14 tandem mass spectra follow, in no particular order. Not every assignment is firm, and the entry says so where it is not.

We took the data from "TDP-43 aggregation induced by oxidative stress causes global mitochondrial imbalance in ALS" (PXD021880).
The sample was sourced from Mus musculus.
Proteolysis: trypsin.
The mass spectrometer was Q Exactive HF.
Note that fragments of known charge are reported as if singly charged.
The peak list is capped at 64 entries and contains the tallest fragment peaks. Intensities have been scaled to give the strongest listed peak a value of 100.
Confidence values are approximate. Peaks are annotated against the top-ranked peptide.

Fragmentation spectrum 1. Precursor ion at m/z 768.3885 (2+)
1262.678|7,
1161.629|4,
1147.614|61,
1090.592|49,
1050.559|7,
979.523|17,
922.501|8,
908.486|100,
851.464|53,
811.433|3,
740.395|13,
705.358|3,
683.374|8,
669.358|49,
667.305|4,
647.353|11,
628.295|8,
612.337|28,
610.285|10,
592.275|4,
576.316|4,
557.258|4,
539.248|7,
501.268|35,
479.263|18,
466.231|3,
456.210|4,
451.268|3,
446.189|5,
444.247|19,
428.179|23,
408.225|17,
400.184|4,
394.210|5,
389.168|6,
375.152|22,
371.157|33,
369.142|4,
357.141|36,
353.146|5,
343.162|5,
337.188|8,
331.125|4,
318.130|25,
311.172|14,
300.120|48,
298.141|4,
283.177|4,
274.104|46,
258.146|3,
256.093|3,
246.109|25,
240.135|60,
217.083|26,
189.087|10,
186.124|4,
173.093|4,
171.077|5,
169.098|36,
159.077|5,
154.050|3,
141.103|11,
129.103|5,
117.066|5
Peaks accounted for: 129.103 is y1-H2O, 141.103 is internal AP-CO, 169.098 is internal AP, 173.093 is internal TA, 189.087 is a2, 217.083 is b2, 240.135 is internal APA, 300.120 is b3-H2O, 311.172 is internal APAA, 318.130 is b3, 337.188 is internal PAAP, 371.157 is b4-H2O, 389.168 is b4, 408.225 is internal PAAPA, 479.263 is internal PAAPAA, 501.268 is y4, 539.248 is b6-H2O, 557.258 is b6, 610.285 is b7-H2O, 628.295 is b7, 669.358 is y6, 740.395 is y7, 811.433 is y8, 908.486 is y9, 979.523 is y10, 1050.559 is y11, 1147.614 is y12
Top hit: SETAPAAPAAPAPAE(cam)K
Probability correct: 0.45

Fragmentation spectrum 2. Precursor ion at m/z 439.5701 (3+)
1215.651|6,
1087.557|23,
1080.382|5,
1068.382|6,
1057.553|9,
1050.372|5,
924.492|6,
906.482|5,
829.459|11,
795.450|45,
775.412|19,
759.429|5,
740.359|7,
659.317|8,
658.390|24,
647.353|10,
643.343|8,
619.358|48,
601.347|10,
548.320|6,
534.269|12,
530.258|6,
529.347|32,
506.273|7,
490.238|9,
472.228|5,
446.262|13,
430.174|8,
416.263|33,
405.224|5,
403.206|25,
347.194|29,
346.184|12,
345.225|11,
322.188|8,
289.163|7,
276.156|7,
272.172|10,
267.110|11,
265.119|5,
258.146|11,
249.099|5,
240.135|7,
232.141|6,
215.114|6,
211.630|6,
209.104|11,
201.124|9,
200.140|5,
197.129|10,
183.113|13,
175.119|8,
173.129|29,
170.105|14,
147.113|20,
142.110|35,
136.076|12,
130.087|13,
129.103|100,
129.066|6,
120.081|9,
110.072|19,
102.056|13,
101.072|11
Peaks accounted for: nothing assigned
Top hit: no peptide assigned

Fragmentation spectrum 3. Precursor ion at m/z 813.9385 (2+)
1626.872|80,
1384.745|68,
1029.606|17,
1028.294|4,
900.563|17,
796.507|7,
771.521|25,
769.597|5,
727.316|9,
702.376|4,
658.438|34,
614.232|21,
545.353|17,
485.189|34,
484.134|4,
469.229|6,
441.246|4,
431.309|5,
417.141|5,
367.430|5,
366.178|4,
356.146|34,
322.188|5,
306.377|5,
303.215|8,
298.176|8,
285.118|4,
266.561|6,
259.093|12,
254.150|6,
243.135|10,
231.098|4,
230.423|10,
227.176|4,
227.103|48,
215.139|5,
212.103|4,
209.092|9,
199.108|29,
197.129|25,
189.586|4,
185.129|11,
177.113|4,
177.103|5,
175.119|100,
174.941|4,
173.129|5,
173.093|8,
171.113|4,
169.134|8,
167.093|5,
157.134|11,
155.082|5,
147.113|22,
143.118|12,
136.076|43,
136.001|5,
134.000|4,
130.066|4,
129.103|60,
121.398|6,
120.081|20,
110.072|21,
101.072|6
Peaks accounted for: 175.119 is y1, 215.139 is a2, 243.135 is b2, 303.215 is y2, 356.146 is internal PEE, 431.309 is y3, 469.229 is b4, 485.189 is internal PEEE, 545.353 is y4, 614.232 is internal PEEEE, 658.438 is y5, 727.316 is b6, 771.521 is y6, 900.563 is y7, 1029.606 is y8, 1384.745 is y11, 1626.872 is p
Top hit: (fo)-LTPEEEEILNKKR
Probability correct: 0.85
Modified residues: formylation on the N-terminus; Calculated mass: 1625.8625 Da; Source protein: Small ribosomal subunit protein eS8 (Rps8, P62242); Residues: 129-141

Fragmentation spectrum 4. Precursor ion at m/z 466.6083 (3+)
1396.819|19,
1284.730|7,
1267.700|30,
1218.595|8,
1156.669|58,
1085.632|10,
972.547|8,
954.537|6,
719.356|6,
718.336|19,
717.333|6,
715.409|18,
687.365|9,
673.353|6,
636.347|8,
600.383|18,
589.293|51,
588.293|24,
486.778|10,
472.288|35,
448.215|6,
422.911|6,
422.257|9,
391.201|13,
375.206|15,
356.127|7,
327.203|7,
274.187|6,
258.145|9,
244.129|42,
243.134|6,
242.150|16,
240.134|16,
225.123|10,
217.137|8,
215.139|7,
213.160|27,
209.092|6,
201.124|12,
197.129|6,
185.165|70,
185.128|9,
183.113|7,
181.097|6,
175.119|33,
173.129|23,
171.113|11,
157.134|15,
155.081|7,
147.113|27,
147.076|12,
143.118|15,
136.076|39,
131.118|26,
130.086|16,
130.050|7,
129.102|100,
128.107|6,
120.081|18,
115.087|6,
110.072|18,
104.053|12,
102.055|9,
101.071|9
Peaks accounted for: 102.055 is Imm-E, 129.102 is y1-H2O, 130.086 is y1-NH3, 143.118 is a2, 147.113 is y1, 171.113 is b2, 242.150 is b3, 486.778 is y8²⁺, 954.537 is y8-H2O, 972.547 is y8, 1085.632 is y9, 1156.669 is y10
Top hit: AVAALLTNP(ox)EVRK
Probability correct: 0.35

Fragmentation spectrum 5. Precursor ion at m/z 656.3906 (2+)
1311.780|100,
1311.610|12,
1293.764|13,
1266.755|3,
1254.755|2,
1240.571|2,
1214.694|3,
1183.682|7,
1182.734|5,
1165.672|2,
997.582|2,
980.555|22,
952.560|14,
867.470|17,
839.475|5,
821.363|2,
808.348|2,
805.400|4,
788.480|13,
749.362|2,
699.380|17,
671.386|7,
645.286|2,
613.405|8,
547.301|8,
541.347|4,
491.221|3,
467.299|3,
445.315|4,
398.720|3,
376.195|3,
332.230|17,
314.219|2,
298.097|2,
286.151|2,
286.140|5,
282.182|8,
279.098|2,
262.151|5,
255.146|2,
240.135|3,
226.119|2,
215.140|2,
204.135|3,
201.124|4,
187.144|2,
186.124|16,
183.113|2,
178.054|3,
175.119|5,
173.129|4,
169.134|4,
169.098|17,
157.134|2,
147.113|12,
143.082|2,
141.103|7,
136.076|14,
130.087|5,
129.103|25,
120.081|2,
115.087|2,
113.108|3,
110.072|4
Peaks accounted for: 129.103 is y1-H2O, 130.087 is y1-NH3, 147.113 is y1, 282.182 is internal LPA, 286.151 is b2, 314.219 is y2-H2O, 332.230 is y2, 398.720 is b8²⁺, 445.315 is y3, 467.299 is internal PALK(cam), 613.405 is y5, 671.386 is a7, 699.380 is b7, 839.475 is a9, 867.470 is b9, 952.560 is a10, 980.555 is b10, 1165.672 is b11, 1182.734 is y11, 1311.780 is p
Top hit: ERGGVSLPALK(cam)K
Probability correct: 0.90
Modified residues: carbamidomethylation on K11; Calculated mass: 1310.7670 Da

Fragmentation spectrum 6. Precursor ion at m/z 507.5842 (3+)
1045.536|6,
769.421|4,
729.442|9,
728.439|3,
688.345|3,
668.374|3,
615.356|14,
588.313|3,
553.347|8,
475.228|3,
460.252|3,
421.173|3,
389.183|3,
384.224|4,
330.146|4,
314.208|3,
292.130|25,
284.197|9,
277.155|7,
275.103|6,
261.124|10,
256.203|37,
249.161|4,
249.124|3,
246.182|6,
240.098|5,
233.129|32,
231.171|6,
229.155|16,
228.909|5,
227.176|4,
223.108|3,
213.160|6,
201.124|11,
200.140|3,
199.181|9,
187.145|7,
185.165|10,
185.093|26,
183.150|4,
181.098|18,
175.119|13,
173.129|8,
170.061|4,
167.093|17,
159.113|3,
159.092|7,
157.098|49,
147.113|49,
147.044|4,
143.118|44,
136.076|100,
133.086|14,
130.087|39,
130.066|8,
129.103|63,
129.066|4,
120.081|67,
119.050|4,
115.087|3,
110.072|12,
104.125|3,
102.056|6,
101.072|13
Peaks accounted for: 101.072 is Imm-Q, 102.056 is Imm-E, 110.072 is Imm-H, 120.081 is Imm-F, 129.103 is y1-H2O, 130.087 is y1-NH3, 136.076 is Imm-Y, 147.113 is y1, 157.098 is a2, 185.093 is b2, 185.165 is internal LV-CO, 213.160 is internal LV, 229.155 is y2-NH3, 233.129 is internal PY-CO, 246.182 is y2, 249.124 is internal FT, 261.124 is internal PY, 292.130 is internal YQ, 330.146 is b3-H2O, 389.183 is internal PYQ, 421.173 is internal YQE, 553.347 is y4, 668.374 is y5, 769.421 is y6, 1045.536 is y8
Top hit: SPYQEFTDH(cam)LVK
Probability correct: 0.70

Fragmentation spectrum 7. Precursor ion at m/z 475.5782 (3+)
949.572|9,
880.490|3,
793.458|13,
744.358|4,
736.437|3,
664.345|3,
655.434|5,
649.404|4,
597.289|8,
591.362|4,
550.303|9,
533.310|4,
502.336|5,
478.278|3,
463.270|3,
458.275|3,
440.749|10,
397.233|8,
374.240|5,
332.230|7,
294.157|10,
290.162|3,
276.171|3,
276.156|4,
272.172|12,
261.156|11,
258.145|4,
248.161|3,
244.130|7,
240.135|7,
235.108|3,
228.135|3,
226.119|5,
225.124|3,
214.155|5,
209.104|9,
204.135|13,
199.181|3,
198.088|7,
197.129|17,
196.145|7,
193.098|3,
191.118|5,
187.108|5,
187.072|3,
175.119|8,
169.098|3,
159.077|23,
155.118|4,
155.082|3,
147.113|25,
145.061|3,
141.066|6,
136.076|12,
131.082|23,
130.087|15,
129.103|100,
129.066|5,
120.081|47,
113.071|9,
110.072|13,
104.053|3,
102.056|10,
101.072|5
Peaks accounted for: 101.072 is a1, 102.056 is Imm-E, 104.053 is Imm-M, 120.081 is Imm-F, 129.103 is y1-H2O, 130.087 is y1-NH3, 147.113 is y1, 214.155 is a2, 225.124 is b2-NH3, 332.230 is y2, 463.270 is y3, 550.303 is y4, 597.289 is b5-NH3, 664.345 is y5, 744.358 is b6-NH3
Top hit: QLEKDFNSMK(cam)K
Probability correct: 0.75

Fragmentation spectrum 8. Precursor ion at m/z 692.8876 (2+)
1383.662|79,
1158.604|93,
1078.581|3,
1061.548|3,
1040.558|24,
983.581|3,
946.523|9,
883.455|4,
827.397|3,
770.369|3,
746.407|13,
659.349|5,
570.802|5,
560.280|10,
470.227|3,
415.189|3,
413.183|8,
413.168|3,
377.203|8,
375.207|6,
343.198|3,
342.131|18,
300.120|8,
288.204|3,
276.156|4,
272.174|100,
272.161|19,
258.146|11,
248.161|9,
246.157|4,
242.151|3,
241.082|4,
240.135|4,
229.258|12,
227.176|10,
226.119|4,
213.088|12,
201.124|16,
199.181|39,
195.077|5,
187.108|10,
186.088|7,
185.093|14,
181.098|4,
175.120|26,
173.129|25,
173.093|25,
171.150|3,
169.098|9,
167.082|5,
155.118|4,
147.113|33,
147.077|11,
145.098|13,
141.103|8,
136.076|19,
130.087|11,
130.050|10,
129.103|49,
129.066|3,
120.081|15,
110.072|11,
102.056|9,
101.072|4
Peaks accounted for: 102.056 is Imm-E, 129.103 is y1-H2O, 130.087 is y1-NH3, 147.113 is y1, 199.181 is a2, 227.176 is b2, 258.146 is y2-H2O, 276.156 is y2, 300.120 is internal PDS, 470.227 is internal PDSIG, 570.802 is y10-H2O²⁺, 746.407 is y6, 946.523 is y8, 1061.548 is y9, 1158.604 is y10
Top hit: LIPDSIGK(cam)DIEK
Probability correct: 0.35
Not ruled out: LIPDSIGKD(cam)IEK (0.35)
Too few site-determining ions to place the modification firmly.

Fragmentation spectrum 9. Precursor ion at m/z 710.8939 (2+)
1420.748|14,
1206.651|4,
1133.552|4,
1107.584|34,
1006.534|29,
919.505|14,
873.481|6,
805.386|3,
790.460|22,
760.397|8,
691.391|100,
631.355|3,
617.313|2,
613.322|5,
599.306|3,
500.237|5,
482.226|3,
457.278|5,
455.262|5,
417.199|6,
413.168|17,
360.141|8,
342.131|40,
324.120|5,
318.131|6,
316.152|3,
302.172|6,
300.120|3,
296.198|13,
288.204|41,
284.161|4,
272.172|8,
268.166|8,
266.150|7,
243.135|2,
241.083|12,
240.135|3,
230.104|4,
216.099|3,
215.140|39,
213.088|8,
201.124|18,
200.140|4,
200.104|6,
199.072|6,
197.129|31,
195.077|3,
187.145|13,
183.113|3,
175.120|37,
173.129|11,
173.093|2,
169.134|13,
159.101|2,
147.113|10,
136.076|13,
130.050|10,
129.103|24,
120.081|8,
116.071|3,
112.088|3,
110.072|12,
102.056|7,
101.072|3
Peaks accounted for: 102.056 is Imm-E, 112.088 is Imm-R-NH3, 120.081 is Imm-F, 173.129 is internal TV-CO, 175.120 is y1, 183.113 is internal TV-H2O, 187.145 is a2, 197.129 is b2-H2O, 201.124 is internal TV, 215.140 is b2, 284.161 is internal TVT-H2O, 296.198 is b3-H2O, 300.120 is internal TSE-H2O, 302.172 is internal TVT, 316.152 is internal SEV, 318.131 is internal TSE, 417.199 is internal VTSE, 613.322 is b6-H2O, 691.391 is y5, 790.460 is y6, 919.505 is y7, 1006.534 is y8, 1107.584 is y9, 1206.651 is y10
Top hit: ITVTSEVPFSK(cam)R
Probability correct: 0.70

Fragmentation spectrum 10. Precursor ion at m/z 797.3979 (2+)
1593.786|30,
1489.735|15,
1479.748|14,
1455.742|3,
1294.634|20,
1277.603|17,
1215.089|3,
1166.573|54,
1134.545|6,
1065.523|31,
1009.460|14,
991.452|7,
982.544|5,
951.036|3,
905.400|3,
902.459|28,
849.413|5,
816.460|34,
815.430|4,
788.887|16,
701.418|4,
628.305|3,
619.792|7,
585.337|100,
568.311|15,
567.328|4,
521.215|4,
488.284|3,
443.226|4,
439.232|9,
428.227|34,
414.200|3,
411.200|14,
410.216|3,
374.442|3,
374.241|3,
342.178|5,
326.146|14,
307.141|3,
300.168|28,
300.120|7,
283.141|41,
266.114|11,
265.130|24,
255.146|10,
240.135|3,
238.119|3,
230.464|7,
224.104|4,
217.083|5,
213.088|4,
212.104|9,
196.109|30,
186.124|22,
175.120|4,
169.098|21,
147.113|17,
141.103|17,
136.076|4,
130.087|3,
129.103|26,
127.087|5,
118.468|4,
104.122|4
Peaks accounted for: 129.103 is y1-H2O, 130.087 is y1-NH3, 136.076 is Imm-Y, 147.113 is y1, 212.104 is internal PN, 283.141 is b2-NH3, 300.168 is b2, 326.146 is internal PNN, 342.178 is internal NNL, 374.241 is y3, 410.216 is b3-H2O, 411.200 is b3-NH3, 428.227 is b3, 439.232 is internal PNNL, 488.284 is y4, 568.311 is y5-NH3, 585.337 is y5, 788.887 is p-NH3²⁺, 815.430 is y7, 902.459 is y8, 991.452 is b8-H2O, 1009.460 is b8, 1065.523 is y9, 1166.573 is y10, 1277.603 is y11-NH3, 1294.634 is y11, 1479.748 is y12, 1593.786 is p
Top hit: NK(cam)QTYSTEPNNLK
Probability correct: 0.65
Not ruled out: (cam)-NKQTYSTEPNNLK (0.25)
Too few site-determining ions to place the modification firmly.
Source protein: Large ribosomal subunit protein eL28 (Rpl28, P41105); Residues: 21-33

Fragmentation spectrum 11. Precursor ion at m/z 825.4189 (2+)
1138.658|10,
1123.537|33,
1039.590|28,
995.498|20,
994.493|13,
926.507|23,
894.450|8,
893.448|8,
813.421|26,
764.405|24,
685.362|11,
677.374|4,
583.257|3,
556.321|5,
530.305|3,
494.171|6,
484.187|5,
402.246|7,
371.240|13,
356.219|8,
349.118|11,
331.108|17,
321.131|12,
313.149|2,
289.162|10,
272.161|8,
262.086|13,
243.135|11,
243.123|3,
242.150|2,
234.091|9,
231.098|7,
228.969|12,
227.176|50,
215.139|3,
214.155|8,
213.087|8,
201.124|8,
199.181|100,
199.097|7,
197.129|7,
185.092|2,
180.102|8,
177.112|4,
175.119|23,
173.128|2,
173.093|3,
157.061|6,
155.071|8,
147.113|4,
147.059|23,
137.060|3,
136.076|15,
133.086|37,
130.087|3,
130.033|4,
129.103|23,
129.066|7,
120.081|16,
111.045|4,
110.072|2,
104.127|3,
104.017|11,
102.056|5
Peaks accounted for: 102.056 is Imm-E, 136.076 is Imm-Y, 147.059 is a1, 175.119 is y1, 234.091 is a2, 262.086 is b2, 331.108 is b3-H2O, 349.118 is b3, 371.240 is y3, 494.171 is b4-H2O, 556.321 is y5, 685.362 is y6, 813.421 is y7, 926.507 is y8, 1039.590 is y9, 1138.658 is y10
Top hit: C(pam)SSYVLLQENAPVR
Probability correct: 0.70

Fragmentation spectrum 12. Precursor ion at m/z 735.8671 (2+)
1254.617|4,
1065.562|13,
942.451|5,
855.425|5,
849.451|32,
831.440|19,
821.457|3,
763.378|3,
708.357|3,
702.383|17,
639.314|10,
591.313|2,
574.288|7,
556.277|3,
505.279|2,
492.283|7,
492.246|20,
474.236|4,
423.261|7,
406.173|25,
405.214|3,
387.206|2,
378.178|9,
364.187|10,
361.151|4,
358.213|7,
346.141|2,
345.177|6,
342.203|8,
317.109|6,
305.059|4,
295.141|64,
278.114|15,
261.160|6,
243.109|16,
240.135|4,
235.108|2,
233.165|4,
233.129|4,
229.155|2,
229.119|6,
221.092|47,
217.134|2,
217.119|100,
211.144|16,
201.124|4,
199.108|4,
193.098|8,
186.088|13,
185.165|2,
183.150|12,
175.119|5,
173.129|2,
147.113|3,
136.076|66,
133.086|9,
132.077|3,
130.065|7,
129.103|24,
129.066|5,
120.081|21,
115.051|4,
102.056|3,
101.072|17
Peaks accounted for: 101.072 is Imm-Q, 102.056 is y1-H2O, 115.051 is internal GG, 120.081 is Imm-F, 136.076 is Imm-Y, 183.150 is internal PL-CO, 186.088 is internal GQ, 193.098 is a2, 199.108 is y2-H2O, 211.144 is internal PL, 217.119 is y2, 221.092 is b2, 233.165 is internal LF-CO, 235.108 is internal FS, 243.109 is internal GGQ, 261.160 is internal LF, 278.114 is b3, 345.177 is internal SEK, 358.213 is internal PLF, 364.187 is y3, 378.178 is a4, 387.206 is internal EKF-H2O, 405.214 is internal EKF, 406.173 is b4, 492.246 is internal FSEK, 492.283 is y4, 574.288 is internal PLFSE, 702.383 is internal PLFSEK, 708.357 is y6, 763.378 is b7, 855.425 is y7, 1065.562 is y9, 1254.617 is b11
Top hit: YGGQPLFSEKFPT
Probability correct: 0.99
Modified residues: none; Calculated mass: 1469.7191 Da; Source protein: Heterogeneous nuclear ribonucleoprotein U-like protein 2 (Hnrnpul2, Q00PI9); Residues: 262-274; Termini: one end was not made by the enzyme

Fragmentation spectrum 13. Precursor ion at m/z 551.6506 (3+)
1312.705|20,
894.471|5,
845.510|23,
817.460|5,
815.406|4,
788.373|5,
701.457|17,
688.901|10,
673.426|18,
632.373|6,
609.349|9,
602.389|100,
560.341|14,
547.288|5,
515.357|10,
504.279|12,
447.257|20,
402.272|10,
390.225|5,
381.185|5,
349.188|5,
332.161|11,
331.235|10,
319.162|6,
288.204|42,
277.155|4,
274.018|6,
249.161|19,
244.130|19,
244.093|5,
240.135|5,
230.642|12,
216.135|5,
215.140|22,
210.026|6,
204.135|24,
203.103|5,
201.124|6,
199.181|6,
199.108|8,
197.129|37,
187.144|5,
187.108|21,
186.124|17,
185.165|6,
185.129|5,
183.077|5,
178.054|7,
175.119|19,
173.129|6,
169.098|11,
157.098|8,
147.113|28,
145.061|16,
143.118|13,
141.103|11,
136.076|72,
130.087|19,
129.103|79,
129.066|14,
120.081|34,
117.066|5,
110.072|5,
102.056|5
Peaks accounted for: 129.103 is y1-H2O, 130.087 is y1-NH3, 136.076 is Imm-Y, 147.113 is y1, 186.124 is y2-H2O, 187.108 is y2-NH3, 204.135 is y2, 249.161 is a2, 277.155 is b2, 319.162 is y3, 447.257 is y4, 560.341 is y5, 632.373 is b5, 673.426 is y6, 688.901 is y12²⁺, 817.460 is b7
Top hit: IYK(cam)IGQGYLIKDGK
Probability correct: 0.70

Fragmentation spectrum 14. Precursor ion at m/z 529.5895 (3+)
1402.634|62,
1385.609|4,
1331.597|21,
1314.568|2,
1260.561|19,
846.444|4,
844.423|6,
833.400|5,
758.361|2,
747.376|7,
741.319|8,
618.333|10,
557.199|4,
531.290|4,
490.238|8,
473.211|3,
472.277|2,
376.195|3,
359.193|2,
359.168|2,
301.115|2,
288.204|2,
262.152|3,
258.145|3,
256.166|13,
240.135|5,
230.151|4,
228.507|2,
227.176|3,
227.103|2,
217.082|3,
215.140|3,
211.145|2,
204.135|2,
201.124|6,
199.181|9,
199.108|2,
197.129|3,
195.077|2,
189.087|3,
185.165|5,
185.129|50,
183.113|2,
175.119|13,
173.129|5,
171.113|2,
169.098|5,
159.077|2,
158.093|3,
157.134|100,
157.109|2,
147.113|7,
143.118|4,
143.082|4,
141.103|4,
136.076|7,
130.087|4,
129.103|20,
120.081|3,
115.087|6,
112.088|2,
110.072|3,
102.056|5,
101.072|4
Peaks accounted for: 102.056 is Imm-E, 112.088 is Imm-R-NH3, 115.087 is internal AA-CO, 136.076 is Imm-Y, 143.082 is internal AA, 157.109 is y1-H2O, 157.134 is a2, 158.093 is y1-NH3, 175.119 is y1, 185.129 is b2, 230.151 is internal EK-CO, 240.135 is internal EK-H2O, 256.166 is b3, 258.145 is internal EK, 262.152 is y2, 359.168 is y3-NH3, 376.195 is y3, 473.211 is y4-NH3, 490.238 is y4, 618.333 is y5, 741.319 is b8, 747.376 is y6, 758.361 is y14²⁺, 846.444 is y7, 1260.561 is y11, 1314.568 is y12-NH3, 1331.597 is y12, 1385.609 is y13-NH3, 1402.634 is y13
Top hit: ALAAGGYDVEKNNSR and a sodium ion in place of a proton (+21.982 Da), position not fixed by the fragments
Probability correct: 0.90